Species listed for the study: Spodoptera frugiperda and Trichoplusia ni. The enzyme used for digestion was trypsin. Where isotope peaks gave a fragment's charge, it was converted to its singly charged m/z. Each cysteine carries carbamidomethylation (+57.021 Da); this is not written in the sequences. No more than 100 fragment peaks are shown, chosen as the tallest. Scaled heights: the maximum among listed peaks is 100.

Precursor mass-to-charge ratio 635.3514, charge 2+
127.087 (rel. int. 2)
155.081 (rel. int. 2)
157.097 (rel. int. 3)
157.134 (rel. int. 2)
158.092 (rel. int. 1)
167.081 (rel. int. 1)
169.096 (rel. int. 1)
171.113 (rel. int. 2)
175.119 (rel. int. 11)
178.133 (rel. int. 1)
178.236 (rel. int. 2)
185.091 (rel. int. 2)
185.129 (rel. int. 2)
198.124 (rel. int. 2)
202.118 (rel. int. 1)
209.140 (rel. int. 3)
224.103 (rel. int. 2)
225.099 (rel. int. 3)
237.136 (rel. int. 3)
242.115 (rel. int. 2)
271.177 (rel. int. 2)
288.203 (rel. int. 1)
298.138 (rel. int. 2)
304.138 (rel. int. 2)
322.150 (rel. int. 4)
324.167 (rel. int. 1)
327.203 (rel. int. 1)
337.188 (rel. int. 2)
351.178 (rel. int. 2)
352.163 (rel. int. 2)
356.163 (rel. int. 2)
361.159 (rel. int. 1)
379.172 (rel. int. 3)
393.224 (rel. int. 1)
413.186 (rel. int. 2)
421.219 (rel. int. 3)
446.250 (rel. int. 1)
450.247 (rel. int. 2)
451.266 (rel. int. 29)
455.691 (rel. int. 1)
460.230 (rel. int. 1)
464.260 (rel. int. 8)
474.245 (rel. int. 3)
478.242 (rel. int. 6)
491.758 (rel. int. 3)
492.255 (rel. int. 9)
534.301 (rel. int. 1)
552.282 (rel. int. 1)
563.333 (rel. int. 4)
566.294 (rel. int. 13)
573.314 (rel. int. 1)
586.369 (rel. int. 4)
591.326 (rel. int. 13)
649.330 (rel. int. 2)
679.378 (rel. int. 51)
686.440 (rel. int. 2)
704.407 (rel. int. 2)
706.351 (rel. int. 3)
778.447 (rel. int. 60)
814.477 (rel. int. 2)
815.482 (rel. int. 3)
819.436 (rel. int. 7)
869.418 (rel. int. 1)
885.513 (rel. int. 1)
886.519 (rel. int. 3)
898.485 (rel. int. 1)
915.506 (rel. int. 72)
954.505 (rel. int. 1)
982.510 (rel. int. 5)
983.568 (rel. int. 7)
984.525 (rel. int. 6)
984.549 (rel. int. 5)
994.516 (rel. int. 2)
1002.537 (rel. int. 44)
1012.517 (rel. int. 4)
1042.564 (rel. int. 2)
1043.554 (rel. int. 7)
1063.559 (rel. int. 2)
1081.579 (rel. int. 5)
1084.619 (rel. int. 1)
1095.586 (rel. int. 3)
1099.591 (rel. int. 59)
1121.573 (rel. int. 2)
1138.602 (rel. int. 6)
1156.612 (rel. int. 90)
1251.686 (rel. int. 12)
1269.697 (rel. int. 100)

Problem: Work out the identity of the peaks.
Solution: 127.087 (internal GP-CO) | 155.081 (internal GP) | 157.097 (internal PS-CO) | 158.092 (y1-NH3) | 167.081 (internal PS-H2O) | 171.113 (b2) | 175.119 (y1) | 185.091 (internal PS) | 209.140 (internal HV-CO) | 224.103 (internal GPS-H2O) | 225.099 (internal SH) | 237.136 (internal HV) | 242.115 (internal GPS) | 271.177 (y2-NH3) | 288.203 (y2) | 322.150 (internal PSH) | 324.167 (internal SHV) | 337.188 (b4-H2O) | 379.172 (internal GPSH) | 421.219 (internal PSHV) | 451.266 (y3) | 464.260 (a5) | 474.245 (b5-H2O) | 491.758 (b9^2+) | 492.255 (b5) | 534.301 (internal PSHVL) | 563.333 (a6) | 566.294 (y4) | 573.314 (b6-H2O) | 591.326 (b6) | 649.330 (internal PSHVLD) | 679.378 (y5) | 704.407 (b7) | 778.447 (y6) | 819.436 (b8) | 898.485 (y7-NH3) | 915.506 (y7) | 984.525 (y8-H2O) | 1002.537 (y8) | 1081.579 (y9-H2O) | 1095.586 (b10) | 1099.591 (y9) | 1138.602 (y10-H2O) | 1156.612 (y10) | 1269.697 (prec)

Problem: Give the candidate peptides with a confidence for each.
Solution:
1. LGPSHVLDYLR - high

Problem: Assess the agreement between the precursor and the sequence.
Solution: The m/z should be 635.3511 in theory, so the error is +0.4 ppm.

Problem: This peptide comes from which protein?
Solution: Ras suppressor protein 1 (LOC118268561, A0A2H1VVK9, Spodoptera frugiperda), residues 242 to 252; the same sequence is also encoded elsewhere (other genes: 2).

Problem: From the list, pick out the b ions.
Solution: b2, b5, b6, b7, b8, b9 and b10.

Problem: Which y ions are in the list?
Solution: y1, y2, y3, y4, y5, y6, y7, y8, y9 and y10.